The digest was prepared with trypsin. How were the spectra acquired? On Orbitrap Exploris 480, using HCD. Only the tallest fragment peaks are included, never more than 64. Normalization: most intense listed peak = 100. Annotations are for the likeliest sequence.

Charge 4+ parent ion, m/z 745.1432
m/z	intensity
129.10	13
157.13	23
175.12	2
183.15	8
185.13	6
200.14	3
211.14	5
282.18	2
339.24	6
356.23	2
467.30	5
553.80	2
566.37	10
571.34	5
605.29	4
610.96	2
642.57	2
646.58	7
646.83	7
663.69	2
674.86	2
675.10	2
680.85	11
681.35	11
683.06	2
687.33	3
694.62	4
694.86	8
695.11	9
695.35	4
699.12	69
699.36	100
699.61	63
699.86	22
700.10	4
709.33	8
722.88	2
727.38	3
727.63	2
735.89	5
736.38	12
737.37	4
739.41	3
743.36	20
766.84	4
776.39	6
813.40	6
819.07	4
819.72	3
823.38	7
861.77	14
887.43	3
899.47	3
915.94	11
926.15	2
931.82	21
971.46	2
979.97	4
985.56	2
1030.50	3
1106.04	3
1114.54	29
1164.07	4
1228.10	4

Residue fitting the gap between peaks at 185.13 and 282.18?
Peak-to-peak difference 97.05; matches proline (P), residue mass 97.05.

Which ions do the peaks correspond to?
- 175.12: y1 +R
- 605.29: y5
- 709.33: y11++
- 766.84: y12++ +D
- 823.38: y13++ +L
- 887.43: y14++ +K
- 915.94: y15++ +G
- 610.96: y15+++
- 979.97: y16++ +Q
- 1030.50: y17++ +T
- 687.33: y17+++
- 1114.54: y19++ +PA
- 743.36: y19+++
- 1164.07: y20++ +V
- 776.39: y20+++
- 1228.10: y21++ +Q
- 819.07: y21+++
- 861.77: y22+++ +K
- 899.47: y23+++ +L
- 931.82: y24+++ +P
- 699.12: y24++++
- 727.38: y25++++ +I
- 185.13: b2 +AI
- 282.18: b3 +P
- 971.46: y16-NH3++
- 1106.04: y19-NH3++
- 157.13: a2
- 339.24: internal PLK
- 356.23: internal KQV
- 467.30: internal PLKQ
- 566.37: internal PLKQV
- 699.36: y24++++ isotope
- 699.61: y24++++ 2nd isotope
- 699.86: y24++++ 3rd isotope
- 727.63: y25++++ isotope

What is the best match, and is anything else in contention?
#1 AIPLKQVPATQGKLDFHRQEDEETAR, 99%